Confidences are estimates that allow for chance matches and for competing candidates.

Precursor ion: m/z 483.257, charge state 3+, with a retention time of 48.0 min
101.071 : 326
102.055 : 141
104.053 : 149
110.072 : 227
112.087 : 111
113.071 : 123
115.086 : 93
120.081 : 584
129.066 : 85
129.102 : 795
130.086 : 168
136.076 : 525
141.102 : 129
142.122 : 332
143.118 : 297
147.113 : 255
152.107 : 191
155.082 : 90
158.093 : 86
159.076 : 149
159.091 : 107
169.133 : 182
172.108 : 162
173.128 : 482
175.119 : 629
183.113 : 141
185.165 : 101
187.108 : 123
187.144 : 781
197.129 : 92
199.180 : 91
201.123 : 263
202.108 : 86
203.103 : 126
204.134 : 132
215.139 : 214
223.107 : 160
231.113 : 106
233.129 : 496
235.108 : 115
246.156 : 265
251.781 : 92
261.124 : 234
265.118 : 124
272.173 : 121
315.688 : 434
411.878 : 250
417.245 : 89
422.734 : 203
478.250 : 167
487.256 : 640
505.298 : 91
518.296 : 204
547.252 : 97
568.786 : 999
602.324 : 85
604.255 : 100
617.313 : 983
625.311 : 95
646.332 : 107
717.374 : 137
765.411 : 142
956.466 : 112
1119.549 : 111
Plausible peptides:
* LTPYEVDE(+57.02)LRR (0.65)
* LTPYEVD(+57.02)ELRR (0.10)
* something else (0.25)
The fragments leave the site open.
Neutral mass: 1446.749 Da
Fragment matches for the leading candidate: imm(E) at 102.055, imm(R-NH3) at 112.087, imm(Y) at 136.076, y1-NH3 at 158.093, y1 at 175.119, a2 at 187.144, b2-H2O at 197.129, b2 at 215.139, y4++ at 315.688, y9+++ at 411.878, y6++ at 422.734, y7-H2O++ at 478.250, y7++ at 487.256, y8++ at 568.786, y9++ at 617.313, y8-NH3 at 1119.549

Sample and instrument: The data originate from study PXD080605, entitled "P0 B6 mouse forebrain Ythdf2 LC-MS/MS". Biological source: Mus musculus. Recorded for this sample: strain: C57BL/6; material: forebrain; time: postnatal day 0; genotype: wild type; treatment: Ythdf2 antibody pull-down; extract: co-immunoprecipitation, in-gel digest. Proteolysis: trypsin. The fragmentation method was HCD, and the measurements were made on Q Exactive Plus.